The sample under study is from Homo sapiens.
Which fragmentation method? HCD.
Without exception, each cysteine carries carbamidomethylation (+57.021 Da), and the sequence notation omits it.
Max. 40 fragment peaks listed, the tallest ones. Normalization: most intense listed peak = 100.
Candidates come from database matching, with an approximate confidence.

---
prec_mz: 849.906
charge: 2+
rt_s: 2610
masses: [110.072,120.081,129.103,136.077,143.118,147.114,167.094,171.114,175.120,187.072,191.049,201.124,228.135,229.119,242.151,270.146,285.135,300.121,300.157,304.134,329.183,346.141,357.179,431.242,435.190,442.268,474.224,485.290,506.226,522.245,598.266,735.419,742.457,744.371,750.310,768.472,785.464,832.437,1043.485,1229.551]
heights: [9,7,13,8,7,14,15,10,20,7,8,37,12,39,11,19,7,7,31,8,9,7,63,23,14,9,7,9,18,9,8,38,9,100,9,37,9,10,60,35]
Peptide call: N[Deamidated]LAGIGEPSDPSEHFK
Probability correct: 99%
Mods: deamidation on N1
Theoretical neutral mass: 1697.7897 Da
Protein: Myomesin-2 (MYOM2, P54296)
Location: 789-804
Protein's organism: Homo sapiens
Precursor neutral mass: 1697.797 Da
Assignments:
* 147.114 = y1
* 431.242 = y3
* 744.371 = y6
* 1043.485 = y9
* 522.245 = y9²⁺
* 1229.551 = y11
* 229.119 = b2
* 300.157 = b3
* 357.179 = b4
* 129.103 = y1-H2O
* 201.124 = a2
* 329.183 = a4
* 143.118 = int. GI-CO
* 171.114 = int. GI
* 187.072 = int. GE
* 228.135 = int. GIG
* 242.151 = int. LAG
* 285.135 = int. HF
* 300.121 = int. PSD
* 598.266 = int. PSEHF
* 110.072 = imm(H)
* 120.081 = imm(F)